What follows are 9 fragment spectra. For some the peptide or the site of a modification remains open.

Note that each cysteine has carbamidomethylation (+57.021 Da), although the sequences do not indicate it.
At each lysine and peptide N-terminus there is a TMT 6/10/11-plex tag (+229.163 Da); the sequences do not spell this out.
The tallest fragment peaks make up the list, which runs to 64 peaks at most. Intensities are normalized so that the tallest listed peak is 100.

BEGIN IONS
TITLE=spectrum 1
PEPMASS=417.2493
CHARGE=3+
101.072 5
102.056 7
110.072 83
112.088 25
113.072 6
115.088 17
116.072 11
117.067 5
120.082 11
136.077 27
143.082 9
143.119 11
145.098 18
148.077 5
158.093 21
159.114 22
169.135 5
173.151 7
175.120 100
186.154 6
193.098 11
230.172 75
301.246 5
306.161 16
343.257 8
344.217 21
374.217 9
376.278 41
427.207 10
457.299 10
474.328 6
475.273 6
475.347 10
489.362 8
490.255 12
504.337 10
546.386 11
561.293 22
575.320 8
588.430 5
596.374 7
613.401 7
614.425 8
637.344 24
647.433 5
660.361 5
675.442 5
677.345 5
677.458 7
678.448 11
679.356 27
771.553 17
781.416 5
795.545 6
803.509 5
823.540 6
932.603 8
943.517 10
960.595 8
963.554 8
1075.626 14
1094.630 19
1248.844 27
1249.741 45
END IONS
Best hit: NLRPLHDR 0.55 or NIRPLHDR 0.40
Fragment matches, taking the likeliest candidate:
* 175.120 = y1
* 427.207 = y3
* 637.344 = y5
* 344.217 = b1
* 457.299 = b2
* 613.401 = b3
* 823.540 = b5
* 960.595 = b6
* 1075.626 = b7
* 158.093 = y1-NH3
* 596.374 = b3-NH3
* 795.545 = a5
* 932.603 = a6
* 1249.741 = precursor
* 110.072 = Imm-H
* 112.088 = Imm-R-NH3
* 230.172 = tag ion

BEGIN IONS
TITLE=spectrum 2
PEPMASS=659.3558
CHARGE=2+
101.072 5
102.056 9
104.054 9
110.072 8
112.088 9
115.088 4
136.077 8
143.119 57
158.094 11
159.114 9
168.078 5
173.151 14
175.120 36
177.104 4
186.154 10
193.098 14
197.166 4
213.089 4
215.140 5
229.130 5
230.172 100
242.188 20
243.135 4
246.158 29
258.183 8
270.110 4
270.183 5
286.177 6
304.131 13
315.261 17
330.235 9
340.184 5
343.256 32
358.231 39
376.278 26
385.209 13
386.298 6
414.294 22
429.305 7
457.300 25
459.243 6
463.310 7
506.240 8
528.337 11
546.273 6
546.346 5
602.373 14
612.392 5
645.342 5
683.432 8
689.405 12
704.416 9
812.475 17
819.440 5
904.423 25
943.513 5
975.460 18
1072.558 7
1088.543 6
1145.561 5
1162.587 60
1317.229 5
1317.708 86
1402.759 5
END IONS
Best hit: LAPTAEMEAR 0.99
Share of listed intensity explained: 48%; Backbone bonds with an ion: 8 of 9
Fragment matches:
* 175.120 = y1
* 246.158 = y2
* 506.240 = y4
* 904.423 = y8
* 975.460 = y9
* 343.256 = b1
* 414.294 = b2
* 612.392 = b4
* 683.432 = b5
* 812.475 = b6
* 943.513 = b7
* 1072.558 = b8
* 158.094 = y1-NH3
* 229.130 = y2-NH3
* 315.261 = a1
* 386.298 = a2
* 1317.708 = precursor
* 102.056 = Imm-E
* 104.054 = Imm-M
* 112.088 = Imm-R-NH3
* 230.172 = tag ion

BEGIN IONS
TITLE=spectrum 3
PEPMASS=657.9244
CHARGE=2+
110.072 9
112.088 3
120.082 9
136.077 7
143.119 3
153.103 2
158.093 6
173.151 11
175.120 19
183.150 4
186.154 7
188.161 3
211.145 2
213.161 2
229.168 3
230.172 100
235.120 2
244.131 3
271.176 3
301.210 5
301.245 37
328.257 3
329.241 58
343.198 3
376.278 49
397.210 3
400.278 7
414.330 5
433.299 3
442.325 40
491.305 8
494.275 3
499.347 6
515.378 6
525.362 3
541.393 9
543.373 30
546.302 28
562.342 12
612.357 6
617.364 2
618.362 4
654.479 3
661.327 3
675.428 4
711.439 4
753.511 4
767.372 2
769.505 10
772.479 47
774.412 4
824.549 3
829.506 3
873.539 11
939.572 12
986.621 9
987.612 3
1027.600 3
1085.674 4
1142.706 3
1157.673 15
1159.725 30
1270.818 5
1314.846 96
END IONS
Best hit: VLTPLADK 0.99
Share of listed intensity explained: 66%; Backbone bonds with an ion: 7 of 7
Fragment matches:
* 376.278 = y1
* 491.305 = y2
* 562.342 = y3
* 675.428 = y4
* 772.479 = y5
* 986.621 = y7
* 329.241 = b1
* 442.325 = b2
* 543.373 = b3
* 753.511 = b5
* 824.549 = b6
* 939.572 = b7
* 525.362 = b3-H2O
* 301.245 = a1
* 414.330 = a2
* 515.378 = a3
* 1314.846 = precursor
* 183.150 = int PL-CO
* 211.145 = int PL
* 397.210 = int PLAD
* 230.172 = tag ion

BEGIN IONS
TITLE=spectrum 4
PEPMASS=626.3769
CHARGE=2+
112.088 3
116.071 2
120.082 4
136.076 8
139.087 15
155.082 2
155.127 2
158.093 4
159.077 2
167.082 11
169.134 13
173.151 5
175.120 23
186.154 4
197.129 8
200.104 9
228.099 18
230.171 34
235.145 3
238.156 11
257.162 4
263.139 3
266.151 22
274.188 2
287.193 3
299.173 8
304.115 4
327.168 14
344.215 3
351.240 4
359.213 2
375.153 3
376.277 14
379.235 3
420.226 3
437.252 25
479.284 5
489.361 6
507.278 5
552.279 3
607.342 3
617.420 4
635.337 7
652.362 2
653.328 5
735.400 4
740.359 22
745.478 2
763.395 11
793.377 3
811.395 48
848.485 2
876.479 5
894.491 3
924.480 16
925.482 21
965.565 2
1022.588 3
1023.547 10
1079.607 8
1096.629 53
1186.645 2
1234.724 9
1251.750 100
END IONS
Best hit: GGYQQLK 0.90
Share of listed intensity explained: 33%; Backbone bonds with an ion: 6 of 6
Fragment matches:
* 376.277 = y1
* 489.361 = y2
* 617.420 = y3
* 745.478 = y4
* 965.565 = y6
* 287.193 = b1
* 344.215 = b2
* 507.278 = b3
* 635.337 = b4
* 763.395 = b5
* 876.479 = b6
* 479.284 = a3
* 607.342 = a4
* 735.400 = a5
* 848.485 = a6
* 1251.750 = precursor
* 136.076 = Imm-Y
* 230.171 = tag ion

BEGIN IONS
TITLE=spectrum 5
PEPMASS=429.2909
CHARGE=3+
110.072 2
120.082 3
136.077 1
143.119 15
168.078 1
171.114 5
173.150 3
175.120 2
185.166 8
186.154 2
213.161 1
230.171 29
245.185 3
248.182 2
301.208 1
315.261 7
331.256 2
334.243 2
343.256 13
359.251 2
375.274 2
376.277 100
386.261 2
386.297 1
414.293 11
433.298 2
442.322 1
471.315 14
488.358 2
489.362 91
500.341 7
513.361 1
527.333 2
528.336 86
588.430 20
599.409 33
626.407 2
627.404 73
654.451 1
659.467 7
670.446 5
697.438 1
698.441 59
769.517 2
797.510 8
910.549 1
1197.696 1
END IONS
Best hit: LAGGVAVIK 0.99
Share of listed intensity explained: 94%; Backbone bonds with an ion: 8 of 8
Fragment matches:
* 376.277 = y1
* 489.362 = y2
* 245.185 = y2++
* 588.430 = y3
* 659.467 = y4
* 343.256 = b1
* 414.293 = b2
* 471.315 = b3
* 528.336 = b4
* 627.404 = b5
* 698.441 = b6
* 797.510 = b7
* 359.251 = y1-NH3
* 315.261 = a1
* 386.297 = a2
* 500.341 = a4
* 599.409 = a5
* 670.446 = a6
* 769.517 = a7
* 143.119 = int VA-CO
* 171.114 = int VA
* 185.166 = int VI-CO
* 213.161 = int VI
* 230.171 = tag ion

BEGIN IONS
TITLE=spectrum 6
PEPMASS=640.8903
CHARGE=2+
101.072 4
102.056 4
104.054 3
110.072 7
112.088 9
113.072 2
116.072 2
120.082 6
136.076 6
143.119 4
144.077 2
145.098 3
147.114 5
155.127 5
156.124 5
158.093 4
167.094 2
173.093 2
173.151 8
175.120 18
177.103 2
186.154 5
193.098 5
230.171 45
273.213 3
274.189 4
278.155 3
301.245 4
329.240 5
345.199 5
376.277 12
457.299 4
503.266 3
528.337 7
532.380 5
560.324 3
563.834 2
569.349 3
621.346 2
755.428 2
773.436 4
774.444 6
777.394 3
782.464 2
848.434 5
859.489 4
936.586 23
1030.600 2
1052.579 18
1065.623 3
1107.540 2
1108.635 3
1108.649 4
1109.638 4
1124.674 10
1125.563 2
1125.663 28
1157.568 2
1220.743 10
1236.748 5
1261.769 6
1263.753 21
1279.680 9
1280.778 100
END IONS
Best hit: DGTVFKR 0.80 or none of these 0.20
Fragment matches:
* 175.120 = y1
* 532.380 = y2
* 936.586 = y6
* 345.199 = b1
* 503.266 = b3
* 158.093 = y1-NH3
* 1280.778 = precursor
* 112.088 = Imm-R-NH3
* 120.082 = Imm-F
* 230.171 = tag ion

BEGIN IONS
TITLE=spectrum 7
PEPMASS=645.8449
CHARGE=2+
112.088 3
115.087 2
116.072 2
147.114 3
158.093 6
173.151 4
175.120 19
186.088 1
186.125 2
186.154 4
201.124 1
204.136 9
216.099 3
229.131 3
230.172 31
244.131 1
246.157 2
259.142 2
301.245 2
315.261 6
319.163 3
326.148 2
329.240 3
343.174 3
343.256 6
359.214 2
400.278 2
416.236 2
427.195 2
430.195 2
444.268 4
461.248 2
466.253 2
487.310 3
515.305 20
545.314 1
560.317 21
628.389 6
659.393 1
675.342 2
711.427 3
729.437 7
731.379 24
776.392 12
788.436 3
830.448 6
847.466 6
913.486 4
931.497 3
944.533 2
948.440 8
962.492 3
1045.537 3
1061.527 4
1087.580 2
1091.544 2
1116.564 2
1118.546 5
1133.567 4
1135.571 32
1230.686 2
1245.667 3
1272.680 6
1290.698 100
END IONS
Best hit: LGDTDVTNAR 0.99
Share of listed intensity explained: 43%; Backbone bonds with an ion: 9 of 9
Fragment matches:
* 175.120 = y1
* 246.157 = y2
* 461.248 = y4
* 560.317 = y5
* 675.342 = y6
* 776.392 = y7
* 948.440 = y9
* 343.256 = b1
* 400.278 = b2
* 515.305 = b3
* 731.379 = b5
* 830.448 = b6
* 931.497 = b7
* 1045.537 = b8
* 158.093 = y1-NH3
* 229.131 = y2-NH3
* 343.174 = y3-NH3
* 913.486 = b7-H2O
* 315.261 = a1
* 487.310 = a3
* 430.195 = int DVTN
* 112.088 = Imm-R-NH3
* 230.172 = tag ion

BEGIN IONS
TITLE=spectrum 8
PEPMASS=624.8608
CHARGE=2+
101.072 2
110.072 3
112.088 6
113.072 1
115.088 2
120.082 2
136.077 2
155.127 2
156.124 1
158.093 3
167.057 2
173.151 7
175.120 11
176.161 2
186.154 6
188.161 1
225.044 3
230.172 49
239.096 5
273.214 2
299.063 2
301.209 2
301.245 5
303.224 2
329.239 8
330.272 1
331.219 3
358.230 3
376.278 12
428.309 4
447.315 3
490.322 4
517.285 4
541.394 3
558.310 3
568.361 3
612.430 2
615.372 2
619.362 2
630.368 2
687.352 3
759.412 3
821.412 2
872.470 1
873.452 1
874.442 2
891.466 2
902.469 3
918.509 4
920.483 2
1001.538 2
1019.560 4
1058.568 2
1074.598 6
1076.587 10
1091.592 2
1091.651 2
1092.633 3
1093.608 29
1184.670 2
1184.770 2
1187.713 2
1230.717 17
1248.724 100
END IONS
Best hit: TGELENK 0.90
Share of listed intensity explained: 48%; Backbone bonds with an ion: 5 of 6
Fragment matches:
* 376.278 = y1
* 490.322 = y2
* 619.362 = y3
* 918.509 = y6
* 331.219 = b1
* 517.285 = b3
* 630.368 = b4
* 759.412 = b5
* 873.452 = b6
* 303.224 = a1
* 1248.724 = precursor
* 230.172 = tag ion

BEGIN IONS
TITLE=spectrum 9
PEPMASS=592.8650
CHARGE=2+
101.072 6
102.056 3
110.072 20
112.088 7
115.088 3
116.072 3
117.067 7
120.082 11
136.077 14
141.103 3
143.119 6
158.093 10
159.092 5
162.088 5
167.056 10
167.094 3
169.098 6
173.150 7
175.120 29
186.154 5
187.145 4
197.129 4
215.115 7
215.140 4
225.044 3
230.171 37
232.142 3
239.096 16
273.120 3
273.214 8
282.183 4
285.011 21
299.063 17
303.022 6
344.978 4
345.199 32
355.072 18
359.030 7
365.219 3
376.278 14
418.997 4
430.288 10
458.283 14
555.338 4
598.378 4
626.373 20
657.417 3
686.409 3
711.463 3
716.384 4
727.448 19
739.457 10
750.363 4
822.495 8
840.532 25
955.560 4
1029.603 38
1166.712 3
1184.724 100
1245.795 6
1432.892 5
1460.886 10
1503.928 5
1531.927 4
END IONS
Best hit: DLPAITLGR 0.99
Share of listed intensity explained: 50%; Backbone bonds with an ion: 7 of 8
Fragment matches:
* 175.120 = y1
* 232.142 = y2
* 727.448 = y7
* 840.532 = y8
* 345.199 = b1
* 458.283 = b2
* 555.338 = b3
* 626.373 = b4
* 739.457 = b5
* 158.093 = y1-NH3
* 215.115 = y2-NH3
* 822.495 = b6-H2O
* 430.288 = a2
* 598.378 = a4
* 711.463 = a5
* 1184.724 = precursor
* 282.183 = int LPA
* 112.088 = Imm-R-NH3
* 230.171 = tag ion

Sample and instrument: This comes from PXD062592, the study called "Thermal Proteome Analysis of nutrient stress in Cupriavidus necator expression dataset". This one is from Cupriavidus necator H16. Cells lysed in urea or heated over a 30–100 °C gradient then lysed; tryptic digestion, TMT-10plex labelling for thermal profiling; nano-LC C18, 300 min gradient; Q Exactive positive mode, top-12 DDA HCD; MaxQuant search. Peptides were generated by digestion with trypsin. Instrument: Q Exactive. The software merged each recognised isotope cluster into one peak at charge 1.